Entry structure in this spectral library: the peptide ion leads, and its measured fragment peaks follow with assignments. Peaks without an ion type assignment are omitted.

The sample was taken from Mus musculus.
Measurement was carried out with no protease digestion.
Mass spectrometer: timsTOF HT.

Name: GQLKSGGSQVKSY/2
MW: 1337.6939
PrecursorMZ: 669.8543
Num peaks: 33
242.18 7 internal LK
269.11 8 y2
299.17 16 b3
379.20 11 y3-H2O
397.21 76 y3
422.22 15 b9++
427.27 6 b4
471.75 4 b10++
496.28 20 y4
514.30 24 b5
520.77 23 y10++
535.80 11 b11++
570.31 21 b12-H2O++
577.32 32 y11++
579.32 100 b12++
628.34 4 b7
660.85 28 p-H2O++
661.35 40 p-NH3++
711.37 6 y6
715.38 8 b8
815.44 5 a9
825.42 26 y8
826.41 10 b9-NH3
843.43 47 b9
912.44 60 y9
914.51 13 a10
924.48 4 b10-H2O
925.48 5 b10-NH3
926.48 5 b10-NH3 13C
942.50 86 b10
1040.54 27 y10
1070.59 4 b11
1153.61 12 y11
Reliability: 0.99

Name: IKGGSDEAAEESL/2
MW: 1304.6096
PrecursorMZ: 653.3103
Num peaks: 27
219.13 48 y2
242.19 9 b2
259.09 13 internal EE
330.13 6 internal AEE
330.16 16 y3-H2O
346.12 11 internal EES
348.18 16 y3
417.16 19 internal AEES
459.21 15 y4-H2O
477.22 13 y4
479.73 33 b10++
530.25 20 y5-H2O
535.25 6 b11-H2O++
544.25 66 b11++
558.29 6 b6
578.76 32 b12-H2O++
587.76 47 b12++
644.31 29 p-H2O++
644.81 35 p-H2O++ 13C
687.34 6 b7
758.37 57 b8
801.41 6 a9
829.41 93 b9
958.45 88 b10
1064.44 8 y11
1087.49 100 b11
1174.52 7 b12
Reliability: 0.99

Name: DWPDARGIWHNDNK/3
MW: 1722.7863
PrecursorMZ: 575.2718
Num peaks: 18
261.15 5 y2
274.12 33 a2
284.10 8 b2-H2O
302.11 14 b2
376.18 3 y3
398.67 3 y6-NH3++
474.90 35 y12+++
490.23 8 y4
569.27 4 p-H2O+++
597.30 2 y10-NH3++
605.81 27 y10++
610.33 5 internal PDARGI
627.29 7 y5
654.81 2 y11-NH3++
663.32 11 y11++
702.84 11 y12-H2O++
703.34 23 y12-NH3++
711.85 100 y12++
Reliability: 0.99

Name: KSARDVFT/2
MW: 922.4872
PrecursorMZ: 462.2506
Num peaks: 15
271.14 9 b5-NH3++
279.65 6 b5++
320.68 4 b6-NH3++
402.72 46 b7++
453.25 24 p-H2O++
541.28 5 b5-NH3
558.30 13 b5
639.37 5 b6-H2O
640.34 9 b6-NH3
657.37 52 b6
708.37 18 y6
776.44 7 a7
787.41 10 b7-NH3
795.40 100 y7
804.44 19 b7
Reliability: 0.99

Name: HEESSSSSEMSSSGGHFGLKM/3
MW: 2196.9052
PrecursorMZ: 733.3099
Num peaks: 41
249.10 9 b2-H2O
267.11 13 b2
278.15 25 y2
396.15 18 b3
407.16 18 b8-H2O++
448.26 28 y4
467.23 9 y9++
471.68 41 b9-H2O++
480.68 14 b9++
510.75 14 y10++
546.20 28 b10++
552.20 10 b5-H2O
554.27 26 y11++
580.71 18 b11-H2O++
589.71 15 b11++
595.33 34 y5
619.79 28 y12++
639.24 12 b6-H2O
657.25 17 b6
726.27 27 b7-H2O
727.31 31 p-H2O+++
727.83 13 y14++
744.28 43 b7
789.41 10 y7
802.30 16 b16++
813.30 43 b8-H2O
831.31 29 b8
846.43 39 y8
875.83 16 b17++
901.90 13 y18++
904.34 9 b18++
933.46 49 y9
942.34 22 b9-H2O
960.35 100 b9
960.89 48 b19++
966.41 19 y19++
1020.49 50 y10
1030.92 13 y20++
1091.39 12 b10
1107.53 57 y11
1238.56 12 y12
Reliability: 0.99